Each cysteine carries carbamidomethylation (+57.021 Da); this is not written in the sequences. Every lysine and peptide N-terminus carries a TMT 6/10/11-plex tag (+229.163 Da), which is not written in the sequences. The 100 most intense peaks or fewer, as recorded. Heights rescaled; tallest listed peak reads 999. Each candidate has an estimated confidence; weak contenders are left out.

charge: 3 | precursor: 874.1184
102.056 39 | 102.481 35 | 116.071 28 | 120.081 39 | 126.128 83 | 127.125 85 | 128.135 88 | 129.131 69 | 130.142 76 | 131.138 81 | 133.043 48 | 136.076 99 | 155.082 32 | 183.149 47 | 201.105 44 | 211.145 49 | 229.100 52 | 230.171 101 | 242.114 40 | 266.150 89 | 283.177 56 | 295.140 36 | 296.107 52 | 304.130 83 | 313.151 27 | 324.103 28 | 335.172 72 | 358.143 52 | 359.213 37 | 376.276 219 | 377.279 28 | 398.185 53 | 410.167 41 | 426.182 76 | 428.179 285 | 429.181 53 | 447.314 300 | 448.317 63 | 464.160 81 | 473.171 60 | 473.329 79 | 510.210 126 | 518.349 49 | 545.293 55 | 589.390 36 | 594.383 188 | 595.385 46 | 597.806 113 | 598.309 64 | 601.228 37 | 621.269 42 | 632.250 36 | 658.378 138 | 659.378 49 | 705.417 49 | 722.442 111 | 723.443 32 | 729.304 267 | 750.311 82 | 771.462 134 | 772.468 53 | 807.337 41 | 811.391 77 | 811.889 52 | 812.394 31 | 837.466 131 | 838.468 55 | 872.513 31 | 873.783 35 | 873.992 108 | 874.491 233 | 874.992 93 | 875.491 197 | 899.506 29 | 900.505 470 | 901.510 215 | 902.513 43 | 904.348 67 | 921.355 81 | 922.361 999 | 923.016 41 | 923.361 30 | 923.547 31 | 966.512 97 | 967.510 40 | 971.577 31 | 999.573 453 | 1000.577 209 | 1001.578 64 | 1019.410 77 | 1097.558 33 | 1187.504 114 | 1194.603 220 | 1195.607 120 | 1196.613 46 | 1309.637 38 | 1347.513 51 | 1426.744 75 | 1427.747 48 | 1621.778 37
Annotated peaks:
102.056: E immonium
120.081: F immonium
126.128: reporter
127.125: reporter
128.135: reporter
129.131: reporter
130.142: reporter
131.138: reporter
155.082: internal PG
201.105: internal PM-CO
229.100: internal PM
230.171: tag ion
242.114: internal PGS
313.151: internal PGSA
358.143: internal PME
359.213: b1+
376.276: y1+
377.279: y1+ 13C
428.179: internal PGSAD
429.181: internal PGSAD 13C
447.314: y2+
448.317: y2+ 13C
473.171: internal DPME
545.293: b2+
594.383: y3+
595.385: y3+ 13C
597.806: y8++
598.309: y8++ 13C
601.228: internal PMEDQ
658.378: b3+
659.378: b3+ 13C
705.417: y4-NH3+
722.442: y4+
723.443: y4+ 13C
771.462: b4+
772.468: b4+ 13C
811.391: y13++
811.889: y13++ 13C
812.394: y13++ 13C2
837.466: y5+
838.468: y5+ 13C
872.513: a5+
900.505: b5+
901.510: b5+ 13C
902.513: b5+ 13C2
966.512: y6+
967.510: y6+ 13C
971.577: a6+
999.573: b6+
1000.577: b6+ 13C
1001.578: b6+ 13C2
1097.558: y7+
1194.603: y8+
1195.607: y8+ 13C
1196.613: y8+ 13C2
1309.637: y9+
1426.744: b11+
1427.747: b11+ 13C
1621.778: y13+
ID: EWLIEVPGSADPMEDQFAK (99%)
Mods: only the fixed ones
Formula: C113[13C]8H184N24[15N]2O36S
Matched intensity: 59%
Cleavages seen: 15 of 18
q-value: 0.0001
Organism: Rattus norvegicus
Measured neutral mass: 2619.333 Da
Residues the ladder does not order: P7-A10

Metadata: Biological source: Rattus norvegicus. Experimental condition: material: adenohypophysis; multiplexed conditions: negative control and GnRH (gonadorelin) treated. Cleaved with trypsin. Fragmentation by HCD; spectra measured on Q Exactive HF.